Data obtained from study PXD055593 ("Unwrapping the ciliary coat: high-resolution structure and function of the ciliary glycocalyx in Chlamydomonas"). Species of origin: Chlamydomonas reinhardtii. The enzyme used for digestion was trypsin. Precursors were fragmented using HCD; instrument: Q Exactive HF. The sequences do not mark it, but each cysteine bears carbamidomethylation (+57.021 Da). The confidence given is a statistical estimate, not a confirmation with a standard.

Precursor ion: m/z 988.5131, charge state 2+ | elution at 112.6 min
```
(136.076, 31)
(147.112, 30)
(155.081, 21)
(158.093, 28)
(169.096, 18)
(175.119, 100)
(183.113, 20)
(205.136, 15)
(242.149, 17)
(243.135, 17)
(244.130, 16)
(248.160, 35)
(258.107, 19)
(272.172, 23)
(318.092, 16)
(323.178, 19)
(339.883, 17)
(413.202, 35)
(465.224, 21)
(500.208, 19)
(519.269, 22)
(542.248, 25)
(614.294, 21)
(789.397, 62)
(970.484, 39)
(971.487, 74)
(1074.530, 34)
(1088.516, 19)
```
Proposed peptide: PAVGGHNVGGLDIPSLDETK [good]
Modifications: none; Calculated mass: 1975.0011 Da; Explained intensity: 32%; Cleavages seen: 6 of 19; Taxon: Chlamydomonas reinhardtii; Peptide ends: one end was not made by the enzyme
Marked peaks:
147.112: y1
169.096: b2
248.160: y2
413.202: internal DIPS
519.269: b6
542.248: internal PSLDE
789.397: b9
1074.530: b12